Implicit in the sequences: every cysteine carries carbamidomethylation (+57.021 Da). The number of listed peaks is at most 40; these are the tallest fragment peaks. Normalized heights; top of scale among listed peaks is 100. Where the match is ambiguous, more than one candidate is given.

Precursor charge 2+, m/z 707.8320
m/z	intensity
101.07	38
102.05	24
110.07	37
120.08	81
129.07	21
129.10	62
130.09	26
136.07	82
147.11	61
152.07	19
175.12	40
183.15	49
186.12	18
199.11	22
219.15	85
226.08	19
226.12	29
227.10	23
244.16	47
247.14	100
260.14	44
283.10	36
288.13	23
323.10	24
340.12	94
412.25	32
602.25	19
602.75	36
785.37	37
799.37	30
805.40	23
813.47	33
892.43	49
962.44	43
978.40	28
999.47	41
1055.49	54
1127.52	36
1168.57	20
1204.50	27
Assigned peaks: y1 175.12 | y7 785.37 | y9 999.47 | y10 1127.52 | b2 288.13 | a2 260.14 | immonium Q 101.07 | immonium Y 136.07
Best candidate: TWQDVTTSSAYR
Estimated probability: 0.90
Molecular formula: C61H91N17O22 | Calculated mass: 1413.6525 Da | Matched intensity: 21% | Cleavages seen: 4 of 11 | Protein match: Tumor protein D52 (tpd52, A0A671U4S1) | Position in protein: 126-137 | Stretches of unproven order: T1-W2, D4-V5, T6-Y11

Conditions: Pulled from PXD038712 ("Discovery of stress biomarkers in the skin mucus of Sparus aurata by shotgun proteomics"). The specimen is from Sparus aurata. Experimental condition: material: skin mucus; treatment: repeated net-handling. Protein digestion was performed with trypsin. These spectra were measured on Q Exactive.